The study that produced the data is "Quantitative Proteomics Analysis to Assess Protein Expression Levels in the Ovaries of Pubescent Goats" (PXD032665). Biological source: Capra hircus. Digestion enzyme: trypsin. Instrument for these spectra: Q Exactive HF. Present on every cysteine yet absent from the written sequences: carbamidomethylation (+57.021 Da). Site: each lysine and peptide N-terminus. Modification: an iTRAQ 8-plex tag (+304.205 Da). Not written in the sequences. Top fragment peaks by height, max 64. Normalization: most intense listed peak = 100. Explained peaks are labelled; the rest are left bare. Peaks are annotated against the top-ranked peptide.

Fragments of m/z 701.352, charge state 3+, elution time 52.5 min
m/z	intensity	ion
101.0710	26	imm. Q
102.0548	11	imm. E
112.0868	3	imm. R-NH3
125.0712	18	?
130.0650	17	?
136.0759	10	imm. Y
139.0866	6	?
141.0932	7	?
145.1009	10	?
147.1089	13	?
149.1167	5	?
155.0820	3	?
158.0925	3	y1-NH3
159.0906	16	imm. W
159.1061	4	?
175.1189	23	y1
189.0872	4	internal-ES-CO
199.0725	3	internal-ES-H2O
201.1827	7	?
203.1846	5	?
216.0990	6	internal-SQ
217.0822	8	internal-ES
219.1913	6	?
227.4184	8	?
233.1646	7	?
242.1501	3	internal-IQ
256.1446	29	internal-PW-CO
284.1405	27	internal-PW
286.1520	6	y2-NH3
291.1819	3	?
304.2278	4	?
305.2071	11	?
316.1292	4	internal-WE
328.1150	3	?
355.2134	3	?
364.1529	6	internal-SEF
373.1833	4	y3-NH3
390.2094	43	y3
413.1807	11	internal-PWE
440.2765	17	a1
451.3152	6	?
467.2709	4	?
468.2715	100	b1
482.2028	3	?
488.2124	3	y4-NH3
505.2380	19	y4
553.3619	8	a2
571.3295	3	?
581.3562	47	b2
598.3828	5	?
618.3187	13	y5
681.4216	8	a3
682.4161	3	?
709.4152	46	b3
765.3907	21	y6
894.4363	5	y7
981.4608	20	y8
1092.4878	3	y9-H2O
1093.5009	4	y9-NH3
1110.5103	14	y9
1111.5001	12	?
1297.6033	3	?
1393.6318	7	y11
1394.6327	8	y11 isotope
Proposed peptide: YIQPWESEFIDSQR
Probability correct: 99%
Monoisotopic mass: 2101.0423 Da
Residues the ladder does not order: P4-W5, S12-Q13